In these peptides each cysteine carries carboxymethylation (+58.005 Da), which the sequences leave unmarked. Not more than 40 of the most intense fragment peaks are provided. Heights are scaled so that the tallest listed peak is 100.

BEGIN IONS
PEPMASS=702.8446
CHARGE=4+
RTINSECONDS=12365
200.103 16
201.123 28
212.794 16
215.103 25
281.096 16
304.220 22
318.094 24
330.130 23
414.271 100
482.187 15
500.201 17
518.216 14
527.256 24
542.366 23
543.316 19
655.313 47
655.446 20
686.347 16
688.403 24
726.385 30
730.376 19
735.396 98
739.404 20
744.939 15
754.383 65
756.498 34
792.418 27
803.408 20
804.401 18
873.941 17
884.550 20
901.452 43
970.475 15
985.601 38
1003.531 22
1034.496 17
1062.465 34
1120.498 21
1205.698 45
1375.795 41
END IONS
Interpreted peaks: 543.316 y9++, 735.396 y13++, 792.418 y14++, 873.941 y15++, 527.256 b5, 655.313 b6, 754.383 b7, 901.452 b8, 1062.465 b9, 726.385 y13-H2O++
Match: ARPSDQVFCYNPATDTWSAVRPLR
Conf.: 0.90
Formula: C123H186N36O38S; Monoisotopic mass: 2807.3449 Da; Precursor mass error: +1.5 ppm; Explained intensity: 35%; Bonds covered: 8 of 23; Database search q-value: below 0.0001; Source protein: Kelch repeat and BTB domain containing 11 (KBTBD11, A0A8I3XE73); Species: Callithrix jacchus; Neutral mass: 2807.349 Da; Order not fixed by the main ion series: A1-D5, P12-D15, T16-R24

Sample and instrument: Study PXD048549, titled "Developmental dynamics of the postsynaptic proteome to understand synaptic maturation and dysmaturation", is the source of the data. Species listed for the study: Callithrix jacchus and Mus musculus. The sample: health: normal; time: adult; extract: postsynaptic density fraction. Proteins were proteolysed with trypsin. The instrument in this experiment was Q Exactive HF-X; ions were fragmented by HCD.